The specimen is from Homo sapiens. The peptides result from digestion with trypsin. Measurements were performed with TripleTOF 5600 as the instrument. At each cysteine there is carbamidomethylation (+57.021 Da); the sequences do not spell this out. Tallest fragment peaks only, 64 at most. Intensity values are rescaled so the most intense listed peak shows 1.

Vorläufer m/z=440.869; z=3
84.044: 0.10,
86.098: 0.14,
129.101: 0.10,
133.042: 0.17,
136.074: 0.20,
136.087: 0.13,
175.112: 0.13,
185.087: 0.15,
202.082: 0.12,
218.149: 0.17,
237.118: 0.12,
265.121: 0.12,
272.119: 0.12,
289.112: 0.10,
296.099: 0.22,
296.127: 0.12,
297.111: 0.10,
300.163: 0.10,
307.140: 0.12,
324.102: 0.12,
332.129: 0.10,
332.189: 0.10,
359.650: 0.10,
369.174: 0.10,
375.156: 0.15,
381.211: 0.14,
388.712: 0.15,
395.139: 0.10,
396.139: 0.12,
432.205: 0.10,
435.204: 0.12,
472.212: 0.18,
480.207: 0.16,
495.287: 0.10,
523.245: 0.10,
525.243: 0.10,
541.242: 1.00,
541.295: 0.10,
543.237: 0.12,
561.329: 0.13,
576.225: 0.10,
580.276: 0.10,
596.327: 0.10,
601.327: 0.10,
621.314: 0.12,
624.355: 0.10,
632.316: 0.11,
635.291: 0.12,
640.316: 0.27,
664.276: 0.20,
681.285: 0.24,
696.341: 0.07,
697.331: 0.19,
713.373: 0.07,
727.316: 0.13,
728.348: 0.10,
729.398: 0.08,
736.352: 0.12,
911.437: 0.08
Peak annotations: y2 +AK = 218.149, y3 +Y = 381.211, y4 +C = 541.242, y5 +V = 640.316, b4 = 480.207, b6 +NS = 681.285, y1-H2O = 129.101, internal SNS = 289.112, internal CYA = 395.139, imm. Q-NH3 = 84.044, imm. C(cam) = 133.042, imm. Y = 136.074
Best candidate: YTQSNSVCYAK (prob. 0.90)
Formula: C56H85N15O20S
Theoretical neutral mass: 1319.5816 Da
Share of listed intensity explained: 33%
Bond coverage: 5 of 10
Organism: Homo sapiens
Stretches of unproven order: Y1-S4, N5-S6, A10-K11